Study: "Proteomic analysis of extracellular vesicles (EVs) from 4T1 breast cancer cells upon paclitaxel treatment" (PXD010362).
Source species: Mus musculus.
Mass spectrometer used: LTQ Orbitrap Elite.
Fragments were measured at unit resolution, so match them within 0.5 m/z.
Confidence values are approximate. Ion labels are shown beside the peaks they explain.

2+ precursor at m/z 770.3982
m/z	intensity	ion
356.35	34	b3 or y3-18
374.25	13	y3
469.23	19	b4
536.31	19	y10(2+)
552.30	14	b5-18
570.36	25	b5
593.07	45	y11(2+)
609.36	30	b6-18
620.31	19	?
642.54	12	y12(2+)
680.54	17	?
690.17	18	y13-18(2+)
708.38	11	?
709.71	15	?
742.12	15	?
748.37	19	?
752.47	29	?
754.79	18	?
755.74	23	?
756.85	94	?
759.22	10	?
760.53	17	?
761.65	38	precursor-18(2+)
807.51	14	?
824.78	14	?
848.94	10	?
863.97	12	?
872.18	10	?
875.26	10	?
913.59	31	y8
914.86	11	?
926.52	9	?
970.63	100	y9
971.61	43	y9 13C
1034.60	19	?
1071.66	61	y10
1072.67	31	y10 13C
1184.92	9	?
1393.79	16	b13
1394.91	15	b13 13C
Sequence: [-17.0265]-C[+57.0215]LVLTGFGGYDKVK
How sure: 99%
PTMs: ammonia loss on the N-terminus and carbamidomethylation on C1
Formula: C71H110N16O20S
Theoretical neutral mass: 1538.7803 Da
Mass error: +1.0 ppm
Share of listed intensity explained: 58%
Taxon: Mus musculus